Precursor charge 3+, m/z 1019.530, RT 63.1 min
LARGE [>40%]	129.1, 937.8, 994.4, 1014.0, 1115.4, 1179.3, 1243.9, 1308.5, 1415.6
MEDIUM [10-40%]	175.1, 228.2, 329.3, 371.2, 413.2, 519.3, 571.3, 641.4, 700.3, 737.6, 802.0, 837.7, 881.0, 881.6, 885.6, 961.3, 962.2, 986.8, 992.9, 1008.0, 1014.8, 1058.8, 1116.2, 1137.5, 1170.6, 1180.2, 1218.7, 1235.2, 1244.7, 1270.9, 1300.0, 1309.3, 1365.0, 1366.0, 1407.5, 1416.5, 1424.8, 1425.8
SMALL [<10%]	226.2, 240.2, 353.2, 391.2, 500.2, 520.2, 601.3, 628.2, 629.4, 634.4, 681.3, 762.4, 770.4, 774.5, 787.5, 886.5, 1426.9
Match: VKTLEEQNQLLSAELGGLRAQSGDASWR, near certain
PTMs: none
Molecular formula: C130H214N40O45
Matched intensity: 52%
Observed mass: 3055.568 Da
Fragment assignments: 175.1 y1, 228.2 b2, 329.3 b3, 519.3 y4, 520.2 y4 iso1, 571.3 b5, 634.4 y5, 700.3 b6, 737.6 y14(2+), 802.0 y15(2+), 837.7 y16(2+), 881.0 y17(2+), 937.8 y18(2+), 986.8 y27(3+), 994.4 y19(2+), 1014.0 precursor-H2O(3+), 1115.4 y21(2+), 1179.3 y22(2+), 1243.9 y23(2+), 1308.5 y24(2+), 1365.0 y25(2+), 1415.6 y26(2+)

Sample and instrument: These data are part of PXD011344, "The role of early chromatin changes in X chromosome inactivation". Origin (species): Mus musculus. Recorded for this sample: strain: TX1072 female embryonic stem cell line or derived clone; material: embryonic stem cell nuclear extract; extract: anti-FLAG immunoprecipitation, on-bead digest. The digesting enzyme was trypsin. Precursors were fragmented using HCD; instrument: Orbitrap Fusion. Fragments were measured at unit resolution, so match them within 0.5 m/z.